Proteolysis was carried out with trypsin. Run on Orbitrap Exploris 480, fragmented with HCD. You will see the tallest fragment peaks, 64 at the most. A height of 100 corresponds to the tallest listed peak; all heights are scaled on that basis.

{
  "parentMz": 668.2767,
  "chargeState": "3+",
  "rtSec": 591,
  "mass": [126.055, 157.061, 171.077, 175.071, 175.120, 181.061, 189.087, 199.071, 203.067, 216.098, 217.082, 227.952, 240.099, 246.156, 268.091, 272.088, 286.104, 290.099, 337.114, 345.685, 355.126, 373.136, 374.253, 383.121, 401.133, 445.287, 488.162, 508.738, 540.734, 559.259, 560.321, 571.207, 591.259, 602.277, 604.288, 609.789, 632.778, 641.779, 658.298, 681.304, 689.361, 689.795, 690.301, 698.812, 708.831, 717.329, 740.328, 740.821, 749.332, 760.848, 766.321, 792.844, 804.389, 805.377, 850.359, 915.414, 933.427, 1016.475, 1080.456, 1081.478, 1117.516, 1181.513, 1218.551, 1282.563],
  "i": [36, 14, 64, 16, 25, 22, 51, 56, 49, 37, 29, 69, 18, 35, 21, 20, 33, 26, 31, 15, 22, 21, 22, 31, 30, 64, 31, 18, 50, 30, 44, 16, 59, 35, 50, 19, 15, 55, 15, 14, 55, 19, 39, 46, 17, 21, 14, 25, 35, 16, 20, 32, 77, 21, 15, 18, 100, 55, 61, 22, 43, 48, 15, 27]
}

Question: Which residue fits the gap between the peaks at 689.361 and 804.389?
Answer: The match is aspartate (D): gap 115.028, residue mass 115.027.

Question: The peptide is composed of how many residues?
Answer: A total of 18 residues.

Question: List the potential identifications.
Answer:
1. ESSDSTNTTM[+15.9949]EDEDAKAR, secure

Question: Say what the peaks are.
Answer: 175.12 y1; 246.16 y2; 374.25 y3; 445.29 y4; 560.32 y5; 689.36 y6; 804.39 y7; 933.43 y8; 1080.46 y9; 540.73 y9++; 1181.51 y10; 591.26 y10++; 1282.56 y11; 641.78 y11++; 698.81 y12++; 749.33 y13++; 792.84 y14++; 850.36 y15++; 217.08 b2; 915.41 y8-H2O; 508.74 y9-CH4SO++; 1117.52 y10-CH4SO; 559.26 y10-CH4SO++; 609.79 y11-CH4SO++; 632.78 y11-H2O++; 689.80 y12-H2O++; 690.30 y12-NH3++; 717.33 y13-CH4SO++; 740.33 y13-H2O++; 740.82 y13-NH3++; 760.85 y14-CH4SO++; 199.07 b2-H2O; 286.10 b3-H2O; 401.13 b4-H2O; 488.16 b5-H2O; 189.09 a2; 157.06 int SS-H2O; 175.07 int SS; 203.07 int SD; 216.10 int TN; 272.09 int SSD-H2O; 290.10 int SSD

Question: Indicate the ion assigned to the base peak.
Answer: m/z 933.427: y8, the last 8 residues (EDEDAKAR), charge 1+.